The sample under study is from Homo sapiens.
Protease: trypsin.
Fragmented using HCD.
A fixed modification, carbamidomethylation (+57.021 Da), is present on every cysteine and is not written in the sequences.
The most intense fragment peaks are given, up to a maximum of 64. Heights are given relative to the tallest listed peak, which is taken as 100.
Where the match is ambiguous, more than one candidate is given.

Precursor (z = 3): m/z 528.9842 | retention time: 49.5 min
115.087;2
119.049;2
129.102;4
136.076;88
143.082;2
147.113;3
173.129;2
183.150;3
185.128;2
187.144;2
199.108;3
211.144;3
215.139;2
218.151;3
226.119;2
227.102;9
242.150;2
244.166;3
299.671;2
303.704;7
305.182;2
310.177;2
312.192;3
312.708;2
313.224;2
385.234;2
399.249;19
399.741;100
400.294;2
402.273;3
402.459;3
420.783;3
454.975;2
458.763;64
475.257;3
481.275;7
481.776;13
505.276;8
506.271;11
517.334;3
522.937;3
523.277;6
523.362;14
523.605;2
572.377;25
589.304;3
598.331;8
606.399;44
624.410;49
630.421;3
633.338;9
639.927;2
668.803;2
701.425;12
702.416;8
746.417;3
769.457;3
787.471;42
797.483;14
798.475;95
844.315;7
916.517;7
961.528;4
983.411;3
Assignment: KLAPITYPQ[Deamidated]GLALAK
Match probability: 99%
Modified residues: deamidation on Q9; Mass error: +1.3 ppm; Bond coverage: 9 of 14; Source protein: Ras-related C3 botulinum toxin substrate 2 (RAC2, P15153); Protein positions: 133-147; Organism: Homo sapiens; Residues whose order the peaks leave open: K1-A3, P4-I5, G10-L11, A12-L13
Identified fragments:
115.087;2 [unassigned]
119.049;2 [unassigned]
129.102;4 [y(1)-H2O]
136.076;88 [imm(Y)]
143.082;2 [unassigned]
147.113;3 [y(1)]
173.129;2 [unassigned]
183.150;3 [internal PI-CO]
185.128;2 [internal LA]
187.144;2 [internal IT-CO]
199.108;3 [internal PQ[Deamidated]-CO]
211.144;3 [internal PI]
215.139;2 [internal IT]
218.151;3 [y(2)]
226.119;2 [unassigned]
227.102;9 [internal PQ[Deamidated]]
242.150;2 [internal GLA]
244.166;3 [unassigned]
299.671;2 [unassigned]
303.704;7 [b(6)-H2O++]
305.182;2 [unassigned]
310.177;2 [unassigned]
312.192;3 [internal PIT]
312.708;2 [b(6)++]
313.224;2 [b(3)]
385.234;2 [b(7)-H2O++]
399.249;19 [unassigned]
399.741;100 [y(8)++]
400.294;2 [unassigned]
402.273;3 [y(4)]
402.459;3 [unassigned]
420.783;3 [unassigned]
454.975;2 [unassigned]
458.763;64 [unassigned]
475.257;3 [internal PITY]
481.275;7 [y(9)++]
481.776;13 [unassigned]
505.276;8 [unassigned]
506.271;11 [unassigned]
517.334;3 [unassigned]
522.937;3 [unassigned]
523.277;6 [unassigned]
523.362;14 [b(5)]
523.605;2 [unassigned]
572.377;25 [y(6)]
589.304;3 [unassigned]
598.331;8 [unassigned]
606.399;44 [b(6)-H2O]
624.410;49 [b(6)]
630.421;3 [unassigned]
633.338;9 [unassigned]
639.927;2 [unassigned]
668.803;2 [unassigned]
701.425;12 [y(7)]
702.416;8 [unassigned]
746.417;3 [unassigned]
769.457;3 [b(7)-H2O]
787.471;42 [b(7)]
797.483;14 [unassigned]
798.475;95 [y(8)]
844.315;7 [unassigned]
916.517;7 [unassigned]
961.528;4 [unassigned]
983.411;3 [unassigned]